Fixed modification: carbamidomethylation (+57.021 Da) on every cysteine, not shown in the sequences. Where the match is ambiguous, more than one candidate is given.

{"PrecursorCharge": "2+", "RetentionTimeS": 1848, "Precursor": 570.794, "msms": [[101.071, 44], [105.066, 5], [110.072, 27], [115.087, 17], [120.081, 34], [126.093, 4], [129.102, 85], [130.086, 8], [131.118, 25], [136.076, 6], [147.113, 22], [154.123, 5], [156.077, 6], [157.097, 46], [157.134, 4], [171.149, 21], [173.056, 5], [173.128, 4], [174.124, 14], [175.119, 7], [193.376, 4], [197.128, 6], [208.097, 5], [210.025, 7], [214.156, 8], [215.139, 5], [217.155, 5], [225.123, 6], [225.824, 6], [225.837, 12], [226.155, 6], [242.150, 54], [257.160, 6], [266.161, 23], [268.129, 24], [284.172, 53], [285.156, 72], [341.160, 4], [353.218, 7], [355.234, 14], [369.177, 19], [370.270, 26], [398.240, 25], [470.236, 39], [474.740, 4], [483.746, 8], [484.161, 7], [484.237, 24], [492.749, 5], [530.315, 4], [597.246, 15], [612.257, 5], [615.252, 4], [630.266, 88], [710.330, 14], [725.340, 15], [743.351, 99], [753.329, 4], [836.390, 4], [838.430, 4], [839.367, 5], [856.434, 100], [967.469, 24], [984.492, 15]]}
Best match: [+43.0058]-LQLLCGEHK, probability 90%
Modified residues: carbamylation on the N-terminus; Share of listed intensity explained: 74%; Bond coverage: 7 of 8; Organism: Mus musculus; Residues whose order the peaks leave open: G6-E7
Ion assignments:
y7: 856.434
y6: 743.351
y5: 630.266
a1: 129.102
b2: 285.156
internal-QL: 242.150
y2: 284.172
b1: 157.097
Q immonium: 101.071
y4: 470.236
H immonium: 110.072
b3: 398.240
b2-NH3: 268.129
y8-NH3++: 484.237
y8-NH3: 967.469
y2-H2O: 266.161
y1: 147.113
y6-H2O: 725.340
y8: 984.492
internal-QLL: 355.234
y8-H2O++: 483.746
y1-NH3: 130.086
internal-QL-CO: 214.156
internal-CGEH: 484.161
a2: 257.160
y8++: 492.749
y5-H2O: 612.257
y7-H2O: 838.430

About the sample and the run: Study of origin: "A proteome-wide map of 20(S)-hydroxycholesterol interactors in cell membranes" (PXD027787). Species: Mus musculus. Experimental condition: strain: NIH3T3; material: cell lysate; extract: biotinylated 20(S)-hydroxycholesterol probe pulldown. Peptides were generated by digestion with trypsin. These are HCD spectra.